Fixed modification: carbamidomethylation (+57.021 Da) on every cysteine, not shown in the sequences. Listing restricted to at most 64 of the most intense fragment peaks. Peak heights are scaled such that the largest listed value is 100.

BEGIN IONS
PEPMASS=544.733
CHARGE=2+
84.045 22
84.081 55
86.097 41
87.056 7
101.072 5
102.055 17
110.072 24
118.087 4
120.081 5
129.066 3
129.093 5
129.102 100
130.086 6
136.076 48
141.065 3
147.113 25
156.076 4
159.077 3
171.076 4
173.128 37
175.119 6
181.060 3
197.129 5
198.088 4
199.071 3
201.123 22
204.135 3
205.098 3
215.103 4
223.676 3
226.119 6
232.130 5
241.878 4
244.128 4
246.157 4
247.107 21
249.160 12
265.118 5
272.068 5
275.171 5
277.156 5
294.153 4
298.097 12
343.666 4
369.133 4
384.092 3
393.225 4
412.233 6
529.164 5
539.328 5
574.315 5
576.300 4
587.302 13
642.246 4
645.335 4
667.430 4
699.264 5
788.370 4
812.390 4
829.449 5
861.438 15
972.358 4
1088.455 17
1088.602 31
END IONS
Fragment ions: 86.10 L/I immonium, 87.06 N immonium, 110.07 H immonium, 118.09 y1, 215.10 y2-NH3, 232.13 y2, 298.10 b2, 369.13 b3, 529.16 b4, 642.25 b5, 699.26 b6, 1088.46 parent
Leading candidate: CHACIGGTNV, highly likely
Molecular formula: C42H69N15O15S2; Theoretical neutral mass: 1087.4539 Da; Source protein: RNA helicase (NEMVEDRAFT_v1g236625, A7RTJ5); Observed mass: 1087.451 Da; Specificity: one end was not made by the enzyme; Stretches of unproven order: C1-H2, G7-T8

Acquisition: The sample comes from Nematostella vectensis. Enzymatic digestion was performed using trypsin. Data acquired on Q Exactive. Fragment m/z values are singly charged equivalents where a charge could be assigned, and as recorded otherwise.